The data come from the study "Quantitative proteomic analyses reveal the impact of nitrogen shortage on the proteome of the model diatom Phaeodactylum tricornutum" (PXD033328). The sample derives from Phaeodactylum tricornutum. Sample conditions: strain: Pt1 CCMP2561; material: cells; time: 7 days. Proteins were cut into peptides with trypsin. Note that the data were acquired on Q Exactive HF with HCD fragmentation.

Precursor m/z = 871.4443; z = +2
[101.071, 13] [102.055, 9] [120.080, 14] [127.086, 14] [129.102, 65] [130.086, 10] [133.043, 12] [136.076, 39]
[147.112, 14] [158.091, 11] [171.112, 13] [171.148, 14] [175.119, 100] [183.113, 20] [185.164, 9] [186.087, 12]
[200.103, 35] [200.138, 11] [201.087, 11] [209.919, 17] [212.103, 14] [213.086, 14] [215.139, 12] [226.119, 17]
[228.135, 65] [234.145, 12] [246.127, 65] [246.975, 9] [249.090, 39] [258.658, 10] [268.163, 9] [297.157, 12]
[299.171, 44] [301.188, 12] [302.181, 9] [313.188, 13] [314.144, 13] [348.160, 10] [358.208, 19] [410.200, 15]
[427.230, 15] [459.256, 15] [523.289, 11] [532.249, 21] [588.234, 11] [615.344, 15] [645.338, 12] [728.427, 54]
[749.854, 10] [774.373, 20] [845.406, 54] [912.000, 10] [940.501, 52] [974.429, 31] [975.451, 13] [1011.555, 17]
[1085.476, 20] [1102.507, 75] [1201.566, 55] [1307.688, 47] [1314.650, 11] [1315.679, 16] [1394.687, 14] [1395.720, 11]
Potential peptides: {"M[Oxidation]TVSPQAAPDLPETIR": "probable, 95%"}
Mods: oxidation on M1 | Chemical formula: C74H124N20O26S | Error: +1.4 ppm | Explained intensity: 28% | Bond coverage: 9 of 15 | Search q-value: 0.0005 | Neutral mass: 1740.874 Da | Residues the ladder does not order: M1-T2, Q6-A7, P9-D10, P12-I15
Marked peaks: Q immonium at 101.071, E immonium at 102.055, y(1)-NH3 at 158.091, y(1) at 175.119, b(2) at 249.090, internal PQA at 297.157, b(3) at 348.160, b(5) at 532.249, y(5) at 615.344, y(12)-H2O++ at 645.338, y(6) at 728.427, y(8) at 940.501, y(9) at 1011.555, y(12) at 1307.688
Likely co-fragmented peptide: LNAQLVQEAELNQDR, 2+, precursor 870.95. Ions: b(2) at 228.135, b(3) at 299.171, b(4) at 427.230, y(6) at 774.373, y(7) at 845.406, y(9) at 1102.507